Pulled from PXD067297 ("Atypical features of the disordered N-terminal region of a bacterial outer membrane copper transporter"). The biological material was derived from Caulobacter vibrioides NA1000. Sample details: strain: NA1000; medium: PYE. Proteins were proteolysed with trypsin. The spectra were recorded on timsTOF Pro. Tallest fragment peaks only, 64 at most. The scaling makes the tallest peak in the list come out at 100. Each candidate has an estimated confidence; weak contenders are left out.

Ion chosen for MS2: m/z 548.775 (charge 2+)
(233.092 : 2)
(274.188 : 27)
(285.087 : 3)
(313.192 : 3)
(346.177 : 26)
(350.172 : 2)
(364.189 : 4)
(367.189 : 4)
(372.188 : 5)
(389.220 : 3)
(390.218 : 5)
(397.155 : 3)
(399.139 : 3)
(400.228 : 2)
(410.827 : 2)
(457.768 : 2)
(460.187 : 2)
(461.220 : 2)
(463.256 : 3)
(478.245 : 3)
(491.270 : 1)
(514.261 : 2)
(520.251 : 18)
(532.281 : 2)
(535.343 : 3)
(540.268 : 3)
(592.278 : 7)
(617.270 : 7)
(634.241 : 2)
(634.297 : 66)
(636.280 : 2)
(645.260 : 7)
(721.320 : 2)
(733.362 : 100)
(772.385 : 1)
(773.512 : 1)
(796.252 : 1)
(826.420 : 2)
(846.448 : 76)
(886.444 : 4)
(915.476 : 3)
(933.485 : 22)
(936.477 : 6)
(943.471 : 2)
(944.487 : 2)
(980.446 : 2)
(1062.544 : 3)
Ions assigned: 274.188 (y(2)); 389.220 (y(3)); 520.251 (y(4)); 634.297 (y(5)); 733.362 (y(6)); 367.189 (y(6)++); 846.448 (y(7)); 933.485 (y(8)); 364.189 (b(3)); 463.256 (b(4)); 372.188 (y(3)-NH3); 617.270 (y(5)-NH3); 915.476 (y(8)-H2O); 233.092 (b(2)-H2O); 346.177 (b(3)-H2O); 540.268 (parent-NH3++); 460.187 (internal VNMD)
Assignment: YSLVNMDVR
Confidence: 99%
Next best: n/a
Mods: none
Formula: C47H77N13O15S
Calculated monoisotopic mass: 1095.5383 Da
Bond coverage: 7 of 8
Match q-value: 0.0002
Protein match: TonB-dependent receptor (CCNA_00210, A0A0H3C4Q2)
Taxon: Caulobacter vibrioides
Neutral mass: 1095.535 Da
Termini: one end was not made by the enzyme
Order not shown by the fragments: V8-R9